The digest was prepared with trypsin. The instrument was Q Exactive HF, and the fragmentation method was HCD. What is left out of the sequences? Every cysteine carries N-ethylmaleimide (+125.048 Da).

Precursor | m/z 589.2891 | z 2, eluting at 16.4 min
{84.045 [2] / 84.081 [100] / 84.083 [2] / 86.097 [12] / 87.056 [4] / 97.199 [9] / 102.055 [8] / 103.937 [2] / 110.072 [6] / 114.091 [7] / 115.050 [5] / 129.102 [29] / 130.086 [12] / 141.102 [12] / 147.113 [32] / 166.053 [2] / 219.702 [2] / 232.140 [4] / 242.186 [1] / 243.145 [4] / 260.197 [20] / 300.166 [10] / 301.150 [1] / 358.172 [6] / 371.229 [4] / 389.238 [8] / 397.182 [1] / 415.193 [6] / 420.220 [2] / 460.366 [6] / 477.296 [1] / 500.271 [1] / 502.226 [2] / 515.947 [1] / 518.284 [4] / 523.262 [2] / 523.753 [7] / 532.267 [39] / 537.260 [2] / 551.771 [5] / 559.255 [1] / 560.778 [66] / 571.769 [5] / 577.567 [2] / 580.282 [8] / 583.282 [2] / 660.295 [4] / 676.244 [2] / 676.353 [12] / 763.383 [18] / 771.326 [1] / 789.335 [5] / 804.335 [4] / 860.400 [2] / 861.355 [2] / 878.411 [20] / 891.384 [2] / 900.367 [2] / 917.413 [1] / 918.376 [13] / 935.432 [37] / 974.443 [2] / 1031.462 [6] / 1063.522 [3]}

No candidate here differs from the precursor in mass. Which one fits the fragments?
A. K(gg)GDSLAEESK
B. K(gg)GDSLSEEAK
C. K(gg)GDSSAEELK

Best fit: C
How many b and y ions match? 9 for A, 9 for B and 15 for C.

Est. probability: 99%
Fragment annotation:
147.11  y1 +K
260.20  y2 +L
389.24  y3 +E
518.28  y4 +E
676.35  y6 +SA
763.38  y7 +S
878.41  y8 +D
935.43  y9 +G
300.17  b2 +K(gg)G
415.19  b3 +D
502.23  b4 +S
660.30  b6 +SA
789.34  b7 +E
918.38  b8 +E
1031.46  b9 +L
129.10  y1-H2O
130.09  y1-NH3
242.19  y2-H2O
371.23  y3-H2O
500.27  y4-H2O
860.40  y8-H2O
917.41  y9-H2O
397.18  b3-H2O
771.33  b7-H2O
900.37  b8-H2O
580.28  precursor-H2O^2
84.05  imm(E-H2O)
84.08  imm(K-NH3)
86.10  imm(L/I)
102.06  imm(E)